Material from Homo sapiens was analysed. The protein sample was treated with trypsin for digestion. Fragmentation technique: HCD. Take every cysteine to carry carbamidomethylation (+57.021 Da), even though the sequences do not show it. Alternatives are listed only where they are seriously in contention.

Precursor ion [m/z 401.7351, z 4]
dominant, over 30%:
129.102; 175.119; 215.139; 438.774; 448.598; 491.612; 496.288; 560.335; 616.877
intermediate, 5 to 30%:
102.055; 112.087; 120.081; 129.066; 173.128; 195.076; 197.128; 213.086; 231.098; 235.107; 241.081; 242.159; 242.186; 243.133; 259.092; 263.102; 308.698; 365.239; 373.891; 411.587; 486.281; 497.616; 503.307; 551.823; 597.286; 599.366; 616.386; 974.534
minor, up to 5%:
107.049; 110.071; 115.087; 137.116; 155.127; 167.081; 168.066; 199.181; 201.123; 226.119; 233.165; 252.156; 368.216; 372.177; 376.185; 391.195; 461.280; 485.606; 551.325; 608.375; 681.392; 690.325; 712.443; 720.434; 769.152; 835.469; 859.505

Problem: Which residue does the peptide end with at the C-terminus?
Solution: Arginine (R)

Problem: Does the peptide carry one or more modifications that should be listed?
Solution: Nope.

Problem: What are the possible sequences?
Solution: {"IEEIKDFLLTARR": "99%"}

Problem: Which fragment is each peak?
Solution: 175.119 (y1); 503.307 (y4); 252.156 (y4²⁺); 616.386 (y5); 308.698 (y5²⁺); 365.239 (y6²⁺); 438.774 (y7²⁺); 496.288 (y8²⁺); 560.335 (y9²⁺); 373.891 (y9³⁺); 616.877 (y10²⁺); 411.587 (y10³⁺); 681.392 (y11²⁺); 497.616 (y12³⁺); 243.133 (b2); 372.177 (b3); 486.281 (y4-NH3); 599.366 (y5-NH3); 712.443 (y6-NH3); 974.534 (y8-NH3); 551.325 (y9-H2O²⁺); 551.823 (y9-NH3²⁺); 215.139 (a2); 231.098 (internal EE-CO); 235.107 (internal DF-CO); 241.081 (internal EE-H2O); 242.186 (internal IK); 259.092 (internal EE); 263.102 (internal DF); 376.185 (internal DFL); 391.195 (internal KDF); 102.055 (immonium E); 112.087 (immonium R-NH3); 120.081 (immonium F)

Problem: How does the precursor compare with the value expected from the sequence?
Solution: From the calculated m/z, 401.7346, an error of +1.2 ppm follows.

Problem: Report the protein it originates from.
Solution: Large ribosomal subunit protein eL38 (RPL38, P63173), residues 5 to 17.

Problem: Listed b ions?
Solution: b2 and b3.

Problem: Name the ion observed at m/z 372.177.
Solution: m/z 372.177 = b3; the first 3 residues (IEE), charge 1+.